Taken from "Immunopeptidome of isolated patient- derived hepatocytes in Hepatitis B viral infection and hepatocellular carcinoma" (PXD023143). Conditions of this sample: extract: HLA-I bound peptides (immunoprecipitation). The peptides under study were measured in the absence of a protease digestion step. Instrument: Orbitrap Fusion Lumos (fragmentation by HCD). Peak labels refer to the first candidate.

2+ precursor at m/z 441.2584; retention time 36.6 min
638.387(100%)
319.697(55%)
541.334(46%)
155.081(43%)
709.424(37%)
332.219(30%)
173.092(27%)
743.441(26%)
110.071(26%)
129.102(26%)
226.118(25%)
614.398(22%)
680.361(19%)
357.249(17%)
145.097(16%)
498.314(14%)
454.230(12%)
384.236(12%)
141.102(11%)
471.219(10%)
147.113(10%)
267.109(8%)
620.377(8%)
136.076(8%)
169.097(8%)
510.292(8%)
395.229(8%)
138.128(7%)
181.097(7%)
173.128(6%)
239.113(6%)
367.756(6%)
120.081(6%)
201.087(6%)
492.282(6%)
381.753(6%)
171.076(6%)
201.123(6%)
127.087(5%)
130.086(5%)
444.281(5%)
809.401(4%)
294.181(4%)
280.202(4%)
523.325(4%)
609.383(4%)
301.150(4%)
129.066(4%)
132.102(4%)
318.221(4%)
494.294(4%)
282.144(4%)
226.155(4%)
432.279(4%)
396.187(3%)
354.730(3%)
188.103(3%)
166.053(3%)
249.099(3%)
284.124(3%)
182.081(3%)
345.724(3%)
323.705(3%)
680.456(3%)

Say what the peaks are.
147.113 (y1) | 357.249 (y3) | 444.281 (y4) | 541.334 (y5) | 638.387 (y6) | 319.697 (y6²⁺) | 709.424 (y7) | 173.092 (b2) | 129.102 (y1-H2O) | 130.086 (y1-NH3) | 523.325 (y5-H2O) | 620.377 (y6-H2O) | 155.081 (b2-H2O) | 226.118 (b3-H2O) | 145.097 (a2) | 141.102 (internal-AP-CO) | 169.097 (internal-AP) | 282.144 (internal-PPS) | 395.229 (internal-PSPL) | 492.282 (internal-PPSPL)

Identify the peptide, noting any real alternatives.
ATAPPSPLK
Confidence in the match: 99%

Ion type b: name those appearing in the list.
b2.

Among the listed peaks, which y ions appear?
y1, y3, y4, y5, y6 and y7.

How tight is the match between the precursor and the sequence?
A theoretical m/z of 441.2582 puts the error at +0.5 ppm.

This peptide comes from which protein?
Ras-responsive element-binding protein 1 (RREB1, Q92766), residues 156 to 164.